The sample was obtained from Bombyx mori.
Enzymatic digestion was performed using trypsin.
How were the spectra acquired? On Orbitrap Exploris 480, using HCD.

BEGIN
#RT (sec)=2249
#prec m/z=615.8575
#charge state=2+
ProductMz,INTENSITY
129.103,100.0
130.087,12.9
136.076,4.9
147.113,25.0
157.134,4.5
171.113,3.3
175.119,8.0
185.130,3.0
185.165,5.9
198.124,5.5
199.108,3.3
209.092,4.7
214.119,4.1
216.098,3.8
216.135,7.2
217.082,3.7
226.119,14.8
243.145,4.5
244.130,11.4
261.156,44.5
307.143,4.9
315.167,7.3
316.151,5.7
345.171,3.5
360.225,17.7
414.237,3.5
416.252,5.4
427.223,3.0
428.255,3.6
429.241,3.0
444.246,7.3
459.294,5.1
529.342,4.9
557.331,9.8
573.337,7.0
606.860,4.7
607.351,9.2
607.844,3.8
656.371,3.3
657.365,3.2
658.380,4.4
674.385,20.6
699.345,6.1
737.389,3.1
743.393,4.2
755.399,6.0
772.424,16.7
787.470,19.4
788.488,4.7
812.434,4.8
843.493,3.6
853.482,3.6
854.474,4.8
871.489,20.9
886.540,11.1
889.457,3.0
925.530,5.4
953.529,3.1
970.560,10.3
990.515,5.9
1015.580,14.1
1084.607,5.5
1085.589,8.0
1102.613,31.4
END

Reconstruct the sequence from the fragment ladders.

From precursor m/z 615.8575 and charge 2+, the neutral mass comes to 1229.700 Da.

Take water plus a proton (19.018) as the start and read the y series from the C-terminus:
y1 147.113: +128.095 = K
y2 261.156: +114.043 = N
y3 360.225: +99.069 = V
y4 459.294: +99.069 = V
y5 573.337: +114.043 = N
y6 674.385: +101.048 = T
y7 787.470: +113.085 = L/I
y8 886.540: +99.070 = V
y9 1015.580: +129.040 = E
y10 1102.613: +87.033 = S
Between the last y ion and the whole peptide (MH+): 128.09 = K

Reading from the N-terminal end, the b series starts at a proton (1.007):
b2 216.135: +215.128 = a gap (could be K + S, in either order)
b4 444.246: +228.111 = a gap (could be D + L/I, or E + V, or M + P, in either order)
b5 557.331: +113.085 = L/I
b6 658.380: +101.049 = T
b7 772.424: +114.044 = N
b8 871.489: +99.065 = V
b9 970.560: +99.071 = V
b10 1084.607: +114.047 = N
Last b ion to MH+ minus water: 128.09 = K

The peptide matched here is KSEVITNVVNK; its mass is calculated as 1229.698 Da. The masses do not tell L from I, so that choice is not read from the ladders.

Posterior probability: 99%
Fragment assignments:
129.10: y1-H2O+
130.09: y1-NH3+
147.11: y1+
198.12: b2-H2O+
199.11: b2-NH3+
214.12: NV internal
216.10: TN internal
216.14: b2+
217.08: SE internal
243.15: y2-H2O+
244.13: y2-NH3+
261.16: y2+
315.17: TNV internal
316.15: SEV internal
360.23: y3+
414.24: TNVV internal
416.25: a4+
427.22: b4-NH3+
444.25: b4+
459.29: y4+
557.33: b5+
573.34: y5+
607.35: parent-NH3++
656.37: y6-H2O+
658.38: b6+
674.39: y6+
755.40: b7-NH3+
772.42: b7+
787.47: y7+
843.49: a8+
853.48: b8-H2O+
871.49: b8+
886.54: y8+
953.53: b9-NH3+
970.56: b9+
1015.58: y9+
1084.61: b10+
1085.59: y10-NH3+
1102.61: y10+